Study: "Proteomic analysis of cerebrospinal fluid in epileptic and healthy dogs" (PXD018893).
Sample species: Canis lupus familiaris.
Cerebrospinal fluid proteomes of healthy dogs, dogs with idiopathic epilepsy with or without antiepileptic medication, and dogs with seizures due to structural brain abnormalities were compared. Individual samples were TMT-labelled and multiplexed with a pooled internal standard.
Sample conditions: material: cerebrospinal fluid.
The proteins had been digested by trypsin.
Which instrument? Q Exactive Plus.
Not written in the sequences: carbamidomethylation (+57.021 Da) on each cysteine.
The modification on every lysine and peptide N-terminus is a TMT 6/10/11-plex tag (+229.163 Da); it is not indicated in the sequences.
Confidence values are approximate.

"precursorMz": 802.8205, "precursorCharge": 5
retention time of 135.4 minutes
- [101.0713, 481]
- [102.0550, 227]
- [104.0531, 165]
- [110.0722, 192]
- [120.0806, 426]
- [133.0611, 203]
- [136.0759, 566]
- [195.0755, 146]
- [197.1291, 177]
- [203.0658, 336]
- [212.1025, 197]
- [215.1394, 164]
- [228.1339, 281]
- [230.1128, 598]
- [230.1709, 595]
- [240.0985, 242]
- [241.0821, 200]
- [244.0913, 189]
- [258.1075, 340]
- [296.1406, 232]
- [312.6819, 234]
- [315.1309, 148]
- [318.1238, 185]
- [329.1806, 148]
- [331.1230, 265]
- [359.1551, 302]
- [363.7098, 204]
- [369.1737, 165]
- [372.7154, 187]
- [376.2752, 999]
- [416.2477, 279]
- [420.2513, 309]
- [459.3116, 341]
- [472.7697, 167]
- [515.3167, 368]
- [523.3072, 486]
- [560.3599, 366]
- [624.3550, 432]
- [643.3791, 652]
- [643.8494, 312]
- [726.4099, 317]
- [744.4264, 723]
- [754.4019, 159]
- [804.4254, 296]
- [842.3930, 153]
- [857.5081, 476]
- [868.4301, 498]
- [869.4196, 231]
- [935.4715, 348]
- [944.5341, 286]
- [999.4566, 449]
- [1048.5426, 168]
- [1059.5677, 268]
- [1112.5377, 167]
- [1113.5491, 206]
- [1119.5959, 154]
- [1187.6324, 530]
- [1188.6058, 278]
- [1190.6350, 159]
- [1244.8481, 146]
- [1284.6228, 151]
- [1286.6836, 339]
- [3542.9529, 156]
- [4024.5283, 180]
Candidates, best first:
1. WVQTLSDQVQEGVLNTQVTQELTALMDETM[Oxidation]K (0.90)
Modifications: oxidation on M30 | Elemental formula: C167[13C]8H287N41[15N]2O59S2 | Monoisotopic mass: 4009.0430 Da | Precursor error: +5.8 ppm | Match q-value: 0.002 | Precursor neutral mass: 4009.066 Da
Fragment annotation: [(376.2752, "y(1)"), (523.3072, "y(2)"), (624.3550, "y(3)"), (312.6819, "y(3)++"), (868.4301, "y(5)"), (999.4566, "y(6)"), (1112.5377, "y(7)"), (1284.6228, "y(9)"), (416.2477, "b(1)"), (515.3167, "b(2)"), (643.3791, "b(3)"), (744.4264, "b(4)"), (857.5081, "b(5)"), (944.5341, "b(6)"), (1059.5677, "b(7)"), (1187.6324, "b(8)"), (1286.6836, "b(9)"), (459.3116, "y(2)-CH4SO"), (560.3599, "y(3)-CH4SO"), (804.4254, "y(5)-CH4SO"), (935.4715, "y(6)-CH4SO"), (869.4196, "y(13)-H2O++"), (726.4099, "b(4)-H2O"), (197.1291, "internal-TL-H2O"), (203.0658, "internal-SD"), (212.1025, "internal-QT-H2O"), (215.1394, "internal-TL"), (228.1339, "internal-VQ"), (230.1128, "internal-QT"), (240.0985, "internal-QE-H2O"), (244.0913, "internal-DQ"), (258.1075, "internal-QE"), (315.1309, "internal-QEG"), (329.1806, "internal-VQT"), (331.1230, "internal-SDQ"), (359.1551, "internal-TQE"), (101.0713, "Imm-Q"), (102.0550, "Imm-E"), (104.0531, "Imm-M"), (230.1709, "intact tag"), (1113.5491, "y(7) M+1")]